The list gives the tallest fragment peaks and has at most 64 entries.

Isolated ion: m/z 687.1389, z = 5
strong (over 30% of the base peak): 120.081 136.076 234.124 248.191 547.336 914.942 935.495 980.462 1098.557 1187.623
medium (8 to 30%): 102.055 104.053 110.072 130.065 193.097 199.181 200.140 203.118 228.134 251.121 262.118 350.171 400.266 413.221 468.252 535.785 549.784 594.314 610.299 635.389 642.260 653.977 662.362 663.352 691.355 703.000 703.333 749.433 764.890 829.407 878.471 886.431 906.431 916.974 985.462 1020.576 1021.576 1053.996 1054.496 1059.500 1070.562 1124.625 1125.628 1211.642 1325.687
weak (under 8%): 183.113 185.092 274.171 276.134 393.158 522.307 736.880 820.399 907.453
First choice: LITHGLGGEGYLNFMGNEFGHPEWLDFPRK - confident
Mods: none | Chemical formula: C159H227N41O43S | Calculated monoisotopic mass: 3430.6557 Da | Precursor mass error: +0.7 ppm | Explained intensity: 79% | Organism: Homo sapiens | Measured neutral mass: 3430.658 Da | Residues whose order the peaks leave open: L1-G5, P22-L25, P28-K30
Fragment assignments:
102.055 → E immonium
104.053 → M immonium
110.072 → H immonium
120.081 → F immonium
136.076 → Y immonium
199.181 → a2
200.140 → internal-LN-CO
228.134 → internal-LN
234.124 → internal-NF-CO
262.118 → internal-NF
274.171 → y4²⁺
393.158 → internal-NFM
400.266 → y3
468.252 → b10²⁺
522.307 → b5
547.336 → y4
549.784 → b11²⁺
594.314 → y9²⁺
610.299 → y15³⁺
635.389 → b6
653.977 → y16³⁺
662.362 → y5
663.352 → b13²⁺
691.355 → y11²⁺
703.000 → y17³⁺
703.333 → y17³⁺ M+1
736.880 → b14²⁺
749.433 → b8
764.890 → y12²⁺
820.399 → y13-H2O²⁺
829.407 → y13²⁺
878.471 → b9
886.431 → y14²⁺
906.431 → y15-NH3²⁺
914.942 → y15²⁺
935.495 → b10
980.462 → y16²⁺
1053.996 → y17²⁺
1054.496 → b20²⁺
1070.562 → a11
1098.557 → b11
1187.623 → y9
1211.642 → b12
1325.687 → b13

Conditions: Species sampled: Homo sapiens. Sample conditions: extract: whole proteome; method: triplex SILAC (light/medium/heavy), basic reversed-phase fractionation, Q Exactive; silac mix: light DMSO, medium lenalidomide 1 uM, heavy lenalidomide 10 uM; fraction: 06. Digestion: trypsin. Method used for fragmentation: HCD.